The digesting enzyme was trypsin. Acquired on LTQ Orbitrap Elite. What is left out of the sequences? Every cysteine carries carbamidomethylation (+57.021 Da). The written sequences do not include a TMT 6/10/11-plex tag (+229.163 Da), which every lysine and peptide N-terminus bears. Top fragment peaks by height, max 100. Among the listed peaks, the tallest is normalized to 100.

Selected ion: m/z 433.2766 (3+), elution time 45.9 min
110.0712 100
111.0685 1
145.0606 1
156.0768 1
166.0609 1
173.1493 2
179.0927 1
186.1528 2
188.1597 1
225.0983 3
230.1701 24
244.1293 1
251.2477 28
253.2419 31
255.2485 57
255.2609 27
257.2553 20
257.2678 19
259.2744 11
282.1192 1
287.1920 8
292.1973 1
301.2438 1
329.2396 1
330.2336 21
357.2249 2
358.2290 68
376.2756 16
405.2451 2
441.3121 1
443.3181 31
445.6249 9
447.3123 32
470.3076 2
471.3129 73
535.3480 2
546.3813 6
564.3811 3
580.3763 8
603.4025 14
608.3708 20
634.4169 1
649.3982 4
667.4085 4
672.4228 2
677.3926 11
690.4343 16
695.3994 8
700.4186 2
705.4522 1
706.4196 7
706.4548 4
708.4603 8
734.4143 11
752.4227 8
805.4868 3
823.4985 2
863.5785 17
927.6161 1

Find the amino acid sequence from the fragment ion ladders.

For precursor m/z 433.2766 and charge 3+: neutral mass 1296.808 Da.

y series, C-terminal residue first, counted from water plus a proton (19.018):
y1 376.2756: +357.2578 = K(+229.16)
y2 447.3123: +71.0367 = A
y3 546.3813: +99.0690 = V
y4 603.4025: +57.0212 = G
y5 690.4343: +87.0318 = S
Between the last y ion and the whole peptide (MH+): 607.38 = an unread stretch

Beginning at a proton (1.007), read the b ions from the N-terminus:
b1 287.1920: +286.1847 = G with the terminal +229.16
b2 358.2290: +71.0370 = A
b3 471.3129: +113.0839 = L/I
b4 608.3708: +137.0579 = H
b5 695.3994: +87.0286 = S
b6 752.4227: +57.0233 = G
What is left from the last b ion to MH+ less water: 527.38 = an unread stretch

We match the spectrum to GAIHSGVAK, calculated mass 1296.792 Da. The ladders do not distinguish L from I.

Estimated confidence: highly likely
Annotated peaks:
110.0712 → H immonium
145.0606 → int(SG)
225.0983 → int(HS)
230.1701 → cleaved tag
244.1293 → int(SGV)
282.1192 → int(HSG)
287.1920 → b1
330.2336 → a2
358.2290 → b2
376.2756 → y1
405.2451 → y6-H2O^2
443.3181 → a3
447.3123 → y2
471.3129 → b3
546.3813 → y3
580.3763 → a4
603.4025 → y4
608.3708 → b4
649.3982 → p^2
667.4085 → a5
672.4228 → y5-H2O
677.3926 → b5-H2O
690.4343 → y5
695.3994 → b5
734.4143 → b6-H2O
752.4227 → b6